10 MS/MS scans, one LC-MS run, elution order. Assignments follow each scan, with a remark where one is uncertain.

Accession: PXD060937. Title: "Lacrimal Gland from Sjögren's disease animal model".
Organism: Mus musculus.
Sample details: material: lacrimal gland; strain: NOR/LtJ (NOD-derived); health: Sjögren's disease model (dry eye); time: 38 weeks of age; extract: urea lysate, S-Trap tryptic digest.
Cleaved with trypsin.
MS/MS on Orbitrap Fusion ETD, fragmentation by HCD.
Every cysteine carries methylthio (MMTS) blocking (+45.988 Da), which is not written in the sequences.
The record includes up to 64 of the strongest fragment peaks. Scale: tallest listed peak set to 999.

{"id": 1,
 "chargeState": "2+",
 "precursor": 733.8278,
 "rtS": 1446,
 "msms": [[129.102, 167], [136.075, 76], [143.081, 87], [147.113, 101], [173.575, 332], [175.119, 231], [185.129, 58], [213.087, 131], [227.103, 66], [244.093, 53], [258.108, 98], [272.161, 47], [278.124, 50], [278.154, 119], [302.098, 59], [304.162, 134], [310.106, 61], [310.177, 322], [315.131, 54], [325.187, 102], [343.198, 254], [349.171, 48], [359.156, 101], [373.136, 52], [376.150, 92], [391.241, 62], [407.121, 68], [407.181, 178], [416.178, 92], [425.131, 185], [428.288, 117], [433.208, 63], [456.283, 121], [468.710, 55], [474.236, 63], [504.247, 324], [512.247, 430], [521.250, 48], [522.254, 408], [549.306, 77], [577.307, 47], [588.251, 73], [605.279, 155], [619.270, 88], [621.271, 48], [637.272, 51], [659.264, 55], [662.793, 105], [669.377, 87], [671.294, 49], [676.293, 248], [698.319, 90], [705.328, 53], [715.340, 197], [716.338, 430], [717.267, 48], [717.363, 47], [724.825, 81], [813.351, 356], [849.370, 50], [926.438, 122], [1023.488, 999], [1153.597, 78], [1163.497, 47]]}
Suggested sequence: AADGEPLHNEEER (0.99)
Mods: none | Molecular formula: C59H91N19O25 | Backbone bonds with an ion: 11 of 12
Marked peaks:
ion	m/z
y1	175.119
y2	304.162
y3	433.208
y5	676.293
y6	813.351
y6^2+	407.181
y7	926.438
y8	1023.488
y8^2+	512.247
y10^2+	605.279
y11^2+	662.793
y12^2+	698.319
b2	143.081
b3	258.108
b4	315.131
b11	1163.497
y3-NH3	416.178
y5-NH3	659.264
prec-H2O^2+	724.825
internal EP	227.103
internal NE	244.093
internal DGE	302.098
internal NEE	373.136

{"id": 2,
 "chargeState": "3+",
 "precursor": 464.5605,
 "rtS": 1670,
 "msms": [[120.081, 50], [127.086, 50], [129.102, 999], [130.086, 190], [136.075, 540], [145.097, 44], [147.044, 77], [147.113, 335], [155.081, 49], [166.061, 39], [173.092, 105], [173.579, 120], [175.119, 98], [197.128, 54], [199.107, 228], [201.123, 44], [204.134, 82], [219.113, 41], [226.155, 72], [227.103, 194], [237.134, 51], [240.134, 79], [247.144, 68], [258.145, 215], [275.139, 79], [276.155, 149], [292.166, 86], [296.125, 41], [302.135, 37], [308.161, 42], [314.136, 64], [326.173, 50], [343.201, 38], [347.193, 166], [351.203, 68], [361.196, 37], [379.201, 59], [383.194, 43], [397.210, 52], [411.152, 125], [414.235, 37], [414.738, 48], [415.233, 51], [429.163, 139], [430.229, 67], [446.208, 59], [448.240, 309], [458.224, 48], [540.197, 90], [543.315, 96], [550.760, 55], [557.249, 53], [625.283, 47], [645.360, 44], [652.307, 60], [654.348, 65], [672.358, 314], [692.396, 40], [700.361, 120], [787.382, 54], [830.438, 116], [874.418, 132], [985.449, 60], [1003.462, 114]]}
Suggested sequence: YKPESDELT(-h2o)AEK (0.55); or YKPESDE(-h2o)LTAEK (0.25); or anything else (0.20)
Marked peaks (best match):
ion	m/z
y1	147.113
y2	276.155
y3	347.193
y4	430.229
y5	543.315
y6	672.358
y7	787.382
y8	874.418
y9	1003.462
y10^2+	550.760
b2	292.166
y1-H2O	129.102
y1-NH3	130.086
y2-H2O	258.145
y6-H2O	654.348
y9-H2O	985.449
b2-NH3	275.139
internal PES-H2O	296.125
internal ELT(-h2o)-H2O	308.161
internal PES	314.136
internal ELT(-h2o)	326.173
internal ELT(-h2o)A	397.210
internal PESD	429.163
Y immonium	136.075

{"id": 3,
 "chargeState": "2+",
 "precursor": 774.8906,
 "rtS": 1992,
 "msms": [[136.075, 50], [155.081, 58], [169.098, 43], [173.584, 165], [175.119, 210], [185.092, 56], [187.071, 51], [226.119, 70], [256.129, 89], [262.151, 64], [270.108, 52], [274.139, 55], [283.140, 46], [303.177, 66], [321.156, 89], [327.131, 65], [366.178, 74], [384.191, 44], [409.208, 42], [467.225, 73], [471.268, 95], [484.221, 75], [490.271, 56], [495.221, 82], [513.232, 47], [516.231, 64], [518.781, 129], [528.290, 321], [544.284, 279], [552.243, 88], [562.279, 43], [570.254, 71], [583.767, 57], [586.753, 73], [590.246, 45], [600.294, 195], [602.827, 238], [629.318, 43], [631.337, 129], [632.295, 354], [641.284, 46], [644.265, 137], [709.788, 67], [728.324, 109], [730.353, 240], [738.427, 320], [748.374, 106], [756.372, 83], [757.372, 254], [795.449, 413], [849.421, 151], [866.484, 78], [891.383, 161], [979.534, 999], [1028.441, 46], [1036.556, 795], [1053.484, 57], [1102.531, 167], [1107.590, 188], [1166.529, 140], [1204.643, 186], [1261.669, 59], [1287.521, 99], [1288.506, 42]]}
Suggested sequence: GETGPAGP(ox)AGPIGPAGAR (0.90)
Mods: oxidation on P8 | Molecular formula: C65H105N21O23 | Backbone bonds with an ion: 13 of 17
Marked peaks:
ion	m/z
y1	175.119
y3	303.177
y5	471.268
y6	528.290
y8	738.427
y9	795.449
y10	866.484
y11	979.534
y11^2+	490.271
y12	1036.556
y12^2+	518.781
y13	1107.590
y14	1204.643
y14^2+	602.827
y15	1261.669
y15^2+	631.337
b2	187.071
b6	513.232
b7	570.254
b3-H2O	270.108
b4-H2O	327.131
b6-H2O	495.221
b7-H2O	552.243
internal GP	155.081
internal PA	169.098
internal P(ox)A	185.092
internal GPA	226.119
internal TGP	256.129
internal GPAG	283.140
internal PAGP(ox)AG	467.225

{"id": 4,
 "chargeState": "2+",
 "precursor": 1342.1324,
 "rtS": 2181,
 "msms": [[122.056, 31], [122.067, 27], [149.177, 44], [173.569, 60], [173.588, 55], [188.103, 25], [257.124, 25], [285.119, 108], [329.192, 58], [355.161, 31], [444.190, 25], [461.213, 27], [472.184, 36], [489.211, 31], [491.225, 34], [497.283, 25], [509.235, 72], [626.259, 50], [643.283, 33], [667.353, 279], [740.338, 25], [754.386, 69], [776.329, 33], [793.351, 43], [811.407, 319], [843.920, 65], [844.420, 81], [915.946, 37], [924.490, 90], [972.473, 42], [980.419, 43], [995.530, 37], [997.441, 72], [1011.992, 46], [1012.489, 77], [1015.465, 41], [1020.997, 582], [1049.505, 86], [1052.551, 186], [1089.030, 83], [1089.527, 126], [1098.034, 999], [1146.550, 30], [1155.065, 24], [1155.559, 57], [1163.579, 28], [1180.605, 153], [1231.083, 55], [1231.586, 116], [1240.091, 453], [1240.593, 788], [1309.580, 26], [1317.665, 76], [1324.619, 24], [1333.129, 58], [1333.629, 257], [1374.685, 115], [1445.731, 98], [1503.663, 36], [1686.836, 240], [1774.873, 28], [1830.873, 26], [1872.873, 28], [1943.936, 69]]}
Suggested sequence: GFP(ox)GNPGPP(ox)GSP(ox)GAAGHQGAIGSP(ox)GPAGPR (0.70); or anything else (0.30)
Marked peaks:
ion	m/z
y3	329.192
y5	497.283
y7	667.353
y8	754.386
y9	811.407
y10	924.490
y11	995.530
y12	1052.551
y13	1180.605
y14	1317.665
y15	1374.685
y16	1445.731
y19	1686.836
y19^2+	843.920
y21	1830.873
y21^2+	915.946
y22	1943.936
y22^2+	972.473
y23^2+	1020.997
y24^2+	1049.505
y25^2+	1098.034
y26^2+	1155.065
y28^2+	1240.091
b5	489.211
b7	643.283
b8	740.338
b11	997.441
b15	1309.580
b17	1503.663
b21	1872.873
y13-NH3	1163.579
y23-H2O^2+	1011.992
y23-NH3^2+	1012.489
y25-H2O^2+	1089.030
y25-NH3^2+	1089.527
y26-NH3^2+	1146.550
y28-H2O^2+	1231.083
y28-NH3^2+	1231.586
b5-NH3	472.184
b7-NH3	626.259
b11-NH3	980.419
a5	461.213
prec-H2O^2+	1333.129
prec-NH3^2+	1333.629
internal QGA	257.124
internal P(ox)GN	285.119
internal PP(ox)GS	355.161
internal PGPP(ox)GS	509.235
y19^2+ iso1	844.420
y26^2+ iso1	1155.559
y28^2+ iso1	1240.593

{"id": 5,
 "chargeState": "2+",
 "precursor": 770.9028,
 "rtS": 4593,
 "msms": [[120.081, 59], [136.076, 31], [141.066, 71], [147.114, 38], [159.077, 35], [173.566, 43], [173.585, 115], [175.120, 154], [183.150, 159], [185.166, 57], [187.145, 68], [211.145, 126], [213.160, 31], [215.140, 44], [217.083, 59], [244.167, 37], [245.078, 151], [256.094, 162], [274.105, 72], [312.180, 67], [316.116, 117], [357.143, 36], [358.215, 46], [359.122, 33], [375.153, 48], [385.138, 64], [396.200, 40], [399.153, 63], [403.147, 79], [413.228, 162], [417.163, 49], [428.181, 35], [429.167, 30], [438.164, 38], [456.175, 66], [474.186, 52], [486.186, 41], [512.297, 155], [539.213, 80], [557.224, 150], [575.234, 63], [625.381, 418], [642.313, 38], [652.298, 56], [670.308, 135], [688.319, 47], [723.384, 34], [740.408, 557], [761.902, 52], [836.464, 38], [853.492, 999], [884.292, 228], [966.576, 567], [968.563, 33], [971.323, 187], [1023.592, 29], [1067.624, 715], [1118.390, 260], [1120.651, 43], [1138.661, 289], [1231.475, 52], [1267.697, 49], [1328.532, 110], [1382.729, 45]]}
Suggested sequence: GTDEATIIDIVTHR (0.99)
Mods: none | Molecular formula: C65H109N19O24 | Backbone bonds with an ion: 12 of 13
Marked peaks:
ion	m/z
y1	175.120
y2	312.180
y3	413.228
y4	512.297
y5	625.381
y6	740.408
y7	853.492
y8	966.576
y9	1067.624
y10	1138.661
y11	1267.697
y12	1382.729
b2	159.077
b3	274.105
b4	403.147
b5	474.186
b6	575.234
b7	688.319
y3-NH3	396.200
y6-NH3	723.384
y7-NH3	836.464
y10-H2O	1120.651
b2-H2O	141.066
b3-H2O	256.094
b4-H2O	385.138
b5-H2O	456.175
b6-H2O	557.224
b7-H2O	670.308
a4	375.153
prec-H2O^2+	761.902
internal IV-CO	185.166
internal TI-CO	187.145
internal IV	213.160
internal TI	215.140
internal TD	217.083
internal DE	245.078
internal DEA	316.116
internal TDEA	417.163

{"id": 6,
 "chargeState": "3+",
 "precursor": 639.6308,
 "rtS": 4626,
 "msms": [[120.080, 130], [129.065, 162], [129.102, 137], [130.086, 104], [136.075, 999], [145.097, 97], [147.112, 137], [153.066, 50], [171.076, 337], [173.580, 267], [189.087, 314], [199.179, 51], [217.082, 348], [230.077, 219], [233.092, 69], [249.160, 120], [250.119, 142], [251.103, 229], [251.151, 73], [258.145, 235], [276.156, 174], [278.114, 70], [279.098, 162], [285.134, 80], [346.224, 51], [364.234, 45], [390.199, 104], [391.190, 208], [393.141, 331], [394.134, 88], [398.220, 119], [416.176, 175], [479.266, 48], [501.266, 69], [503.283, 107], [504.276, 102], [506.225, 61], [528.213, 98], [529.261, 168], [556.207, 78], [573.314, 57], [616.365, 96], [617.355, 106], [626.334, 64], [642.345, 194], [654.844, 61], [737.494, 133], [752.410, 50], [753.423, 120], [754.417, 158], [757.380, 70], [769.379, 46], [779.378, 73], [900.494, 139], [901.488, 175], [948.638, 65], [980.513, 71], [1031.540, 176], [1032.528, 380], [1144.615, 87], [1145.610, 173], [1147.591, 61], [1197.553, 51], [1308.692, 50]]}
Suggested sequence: TDYDNYIMFHLIN(deam)EK (0.98)
Mods: deamidation on N13 | Molecular formula: C87H125N19O28S | Backbone bonds with an ion: 12 of 14
Marked peaks:
ion	m/z
y1	147.112
y2	276.156
y3	391.190
y4	504.276
y5	617.355
y6	754.417
y7	901.488
y8	1032.528
y9	1145.610
y9^2+	573.314
y10	1308.692
y10^2+	654.844
y12^2+	769.379
b2	217.082
y1-H2O	129.102
y1-NH3	130.086
y2-H2O	258.145
a2	189.087
internal HL	251.151
internal FHL	398.220
internal MFH	416.176
internal HLIN(deam)	479.266
internal IMFH	529.261
internal YDNY	556.207
F immonium	120.080
Y immonium	136.075

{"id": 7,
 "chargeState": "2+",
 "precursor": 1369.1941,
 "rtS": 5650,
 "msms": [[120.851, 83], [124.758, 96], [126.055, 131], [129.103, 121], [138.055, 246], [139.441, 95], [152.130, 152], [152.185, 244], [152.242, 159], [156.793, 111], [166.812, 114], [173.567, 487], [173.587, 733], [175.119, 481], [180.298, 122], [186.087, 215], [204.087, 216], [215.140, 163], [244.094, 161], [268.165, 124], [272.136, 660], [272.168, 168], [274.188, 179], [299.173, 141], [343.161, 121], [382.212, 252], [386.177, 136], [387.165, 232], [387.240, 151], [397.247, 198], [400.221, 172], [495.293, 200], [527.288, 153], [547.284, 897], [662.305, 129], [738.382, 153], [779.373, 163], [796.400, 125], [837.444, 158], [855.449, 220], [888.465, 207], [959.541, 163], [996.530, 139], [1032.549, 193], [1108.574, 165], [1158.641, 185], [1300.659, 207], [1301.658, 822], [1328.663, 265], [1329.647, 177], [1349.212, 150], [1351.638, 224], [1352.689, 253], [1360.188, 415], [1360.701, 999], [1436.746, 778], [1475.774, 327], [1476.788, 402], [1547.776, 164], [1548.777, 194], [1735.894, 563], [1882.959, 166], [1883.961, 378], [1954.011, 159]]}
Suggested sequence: RN(deam)DFQLIGIQDGYLSLLQDSGEVR (0.80); or RNDFQ(deam)LIGIQDGYLSLLQDSGEVR (0.05); or anything else (0.15)
Marked peaks (best match):
ion	m/z
y1	175.119
y2	274.188
y5	547.284
y6	662.305
y13	1436.746
b2	272.136
b3	387.165
b7	888.465
b11	1301.658
prec-H2O^2+	1360.188
prec-NH3^2+	1360.701
internal GIQ	299.173

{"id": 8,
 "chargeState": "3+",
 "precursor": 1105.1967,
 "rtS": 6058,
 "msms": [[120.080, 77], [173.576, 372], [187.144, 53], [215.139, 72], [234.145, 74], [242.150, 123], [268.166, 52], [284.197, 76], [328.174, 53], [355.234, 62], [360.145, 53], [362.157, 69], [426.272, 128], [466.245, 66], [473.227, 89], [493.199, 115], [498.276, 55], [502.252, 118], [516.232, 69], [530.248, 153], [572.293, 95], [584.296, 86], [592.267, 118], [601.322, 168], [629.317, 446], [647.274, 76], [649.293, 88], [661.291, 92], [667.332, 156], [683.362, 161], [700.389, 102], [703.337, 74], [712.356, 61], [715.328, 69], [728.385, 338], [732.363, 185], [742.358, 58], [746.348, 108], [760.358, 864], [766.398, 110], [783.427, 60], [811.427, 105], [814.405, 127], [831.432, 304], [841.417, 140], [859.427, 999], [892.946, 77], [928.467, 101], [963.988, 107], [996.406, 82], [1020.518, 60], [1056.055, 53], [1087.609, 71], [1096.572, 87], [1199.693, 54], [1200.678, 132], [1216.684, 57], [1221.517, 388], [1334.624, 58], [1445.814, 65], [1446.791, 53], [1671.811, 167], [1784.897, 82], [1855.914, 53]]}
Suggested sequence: TICTVPIIDVISGNTYEIIPQGGGDEDGYAR via the M+1 peak (0.60); or anything else (0.40)
Marked peaks:
ion	m/z
y4	466.245
y10	996.406
y12	1221.517
y13	1334.624
b2	215.139
y14-H2O^2+	715.328
a2	187.144

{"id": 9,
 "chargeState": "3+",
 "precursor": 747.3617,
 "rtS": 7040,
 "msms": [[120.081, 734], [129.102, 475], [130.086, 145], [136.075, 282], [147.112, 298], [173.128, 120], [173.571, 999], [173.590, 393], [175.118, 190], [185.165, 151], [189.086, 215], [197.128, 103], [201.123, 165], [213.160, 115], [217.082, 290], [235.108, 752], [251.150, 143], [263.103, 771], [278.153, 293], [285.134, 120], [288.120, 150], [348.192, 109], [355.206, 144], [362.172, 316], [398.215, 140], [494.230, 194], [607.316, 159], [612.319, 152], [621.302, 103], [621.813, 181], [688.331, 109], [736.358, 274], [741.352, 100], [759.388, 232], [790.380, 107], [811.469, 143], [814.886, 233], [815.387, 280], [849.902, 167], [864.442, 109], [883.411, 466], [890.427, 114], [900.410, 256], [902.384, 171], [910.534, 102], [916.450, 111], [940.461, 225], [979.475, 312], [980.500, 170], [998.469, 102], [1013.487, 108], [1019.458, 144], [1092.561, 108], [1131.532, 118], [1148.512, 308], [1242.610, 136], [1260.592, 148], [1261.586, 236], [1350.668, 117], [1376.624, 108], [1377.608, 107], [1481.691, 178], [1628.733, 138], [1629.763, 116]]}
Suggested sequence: DFVIHFMEEIDKEISEMK (0.99)
Mods: none | Molecular formula: C100H154N22O32S2 | Backbone bonds with an ion: 15 of 17
Marked peaks:
ion	m/z
y1	147.112
y2	278.153
y4	494.230
y5	607.316
y6	736.358
y7	864.442
y8	979.475
y9	1092.561
y11	1350.668
y12	1481.691
y12^2+	741.352
y13	1628.733
y13^2+	814.886
y14^2+	883.411
b2	263.103
b3	362.172
b5	612.319
b6	759.388
b7	890.427
b8	1019.458
b9	1148.512
b10	1261.586
b11	1376.624
y1-H2O	129.102
y1-NH3	130.086
y16-H2O^2+	980.500
a2	235.108
internal IS-CO	173.128
internal VI-CO	185.165
internal SE-CO	189.086
internal IS	201.123
internal VI	213.160
internal SE	217.082
internal IH	251.150
internal HF	285.134
F immonium	120.081
y13^2+ iso1	815.387

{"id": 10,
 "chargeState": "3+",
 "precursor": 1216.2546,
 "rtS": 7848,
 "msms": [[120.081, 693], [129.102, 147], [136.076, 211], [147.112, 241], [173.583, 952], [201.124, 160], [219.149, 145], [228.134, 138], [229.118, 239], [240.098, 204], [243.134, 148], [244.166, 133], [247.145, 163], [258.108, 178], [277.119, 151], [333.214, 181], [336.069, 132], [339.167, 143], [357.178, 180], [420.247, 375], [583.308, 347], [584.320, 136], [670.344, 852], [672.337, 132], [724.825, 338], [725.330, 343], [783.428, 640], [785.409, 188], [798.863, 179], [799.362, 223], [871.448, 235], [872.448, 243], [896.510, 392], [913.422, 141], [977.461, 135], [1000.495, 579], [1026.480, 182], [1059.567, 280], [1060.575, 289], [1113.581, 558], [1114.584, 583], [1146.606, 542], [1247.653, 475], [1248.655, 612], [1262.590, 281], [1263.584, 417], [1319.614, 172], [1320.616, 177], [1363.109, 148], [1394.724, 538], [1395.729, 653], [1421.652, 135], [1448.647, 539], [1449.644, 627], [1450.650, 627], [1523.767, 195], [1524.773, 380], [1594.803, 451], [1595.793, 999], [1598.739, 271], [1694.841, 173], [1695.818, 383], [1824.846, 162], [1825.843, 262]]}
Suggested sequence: LETLREEELCGEFVEQVAEFTSYILSYSSVK via the M+2 peak (0.98)
Mods: only the fixed ones | Molecular formula: C162H250N36O55S2 | Backbone bonds with an ion: 19 of 30
Marked peaks:
ion	m/z
y1	147.112
y3	333.214
y4	420.247
y5	583.308
y6	670.344
y7	783.428
y8	896.510
y9	1059.567
y10	1146.606
y11	1247.653
y12	1394.724
y13	1523.767
y14	1594.803
b2	243.134
b7	871.448
b8	1000.495
b9	1113.581
b10	1262.590
b12	1448.647
b12^2+	724.825
y1-H2O	129.102
internal LS	201.124
internal FV-CO	219.149
internal QV	228.134
internal VE	229.118
internal EQ-H2O	240.098
internal FV	247.145
internal EQ	258.108
internal EF	277.119
internal CGE	336.069
internal VEQ-H2O	339.167
internal VEQ	357.178
F immonium	120.081
Y immonium	136.076
b12^2+ iso1	725.330
b7 iso1	872.448
y9 iso1	1060.575
b9 iso1	1114.584
y11 iso1	1248.655
b10 iso1	1263.584
y12 iso1	1395.729
b12 iso1	1449.644
b12 iso2	1450.650
y13 iso1	1524.773
y14 iso1	1595.793